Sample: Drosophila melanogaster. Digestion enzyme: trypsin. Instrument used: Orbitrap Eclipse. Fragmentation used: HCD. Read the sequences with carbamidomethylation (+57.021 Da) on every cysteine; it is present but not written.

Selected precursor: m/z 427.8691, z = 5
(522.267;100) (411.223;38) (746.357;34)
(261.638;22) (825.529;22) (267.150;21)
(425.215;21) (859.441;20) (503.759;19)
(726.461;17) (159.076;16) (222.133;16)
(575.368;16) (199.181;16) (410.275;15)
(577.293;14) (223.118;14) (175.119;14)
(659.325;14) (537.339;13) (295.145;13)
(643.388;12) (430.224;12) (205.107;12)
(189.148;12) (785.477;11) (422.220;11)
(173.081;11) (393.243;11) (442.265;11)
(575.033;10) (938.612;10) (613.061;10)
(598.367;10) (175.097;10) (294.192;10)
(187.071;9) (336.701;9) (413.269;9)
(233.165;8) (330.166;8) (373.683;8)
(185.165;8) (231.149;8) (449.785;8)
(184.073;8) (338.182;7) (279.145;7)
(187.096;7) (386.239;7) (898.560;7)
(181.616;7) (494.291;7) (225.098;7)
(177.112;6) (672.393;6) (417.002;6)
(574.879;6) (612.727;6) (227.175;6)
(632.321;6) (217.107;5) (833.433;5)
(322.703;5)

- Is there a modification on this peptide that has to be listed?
  No, nothing to report.

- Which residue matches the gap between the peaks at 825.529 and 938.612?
  Measured gap 113.083 versus residue mass 113.084: a match to leucine or isoleucine (L/I).

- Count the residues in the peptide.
  The peptide has 19 residues.

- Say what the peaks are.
  a2 159.08 | b2 187.07 | y7++ 413.27 | y4 442.27 | b9++ 494.29 | y14+++ 537.34 | y10++ 574.88 | y15+++ 575.03 | y15+++ M+1 575.37 | y5 598.37 | y16+++ 612.73 | y16+++ M+1 613.06 | y6 726.46 | y7 825.53 | y8 938.61

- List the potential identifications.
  {"GEILIHRPAPIIVKRPPTK": "99%"}

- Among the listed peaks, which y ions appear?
  y4, y5, y6, y7, y8, y10, y14, y15 and y16.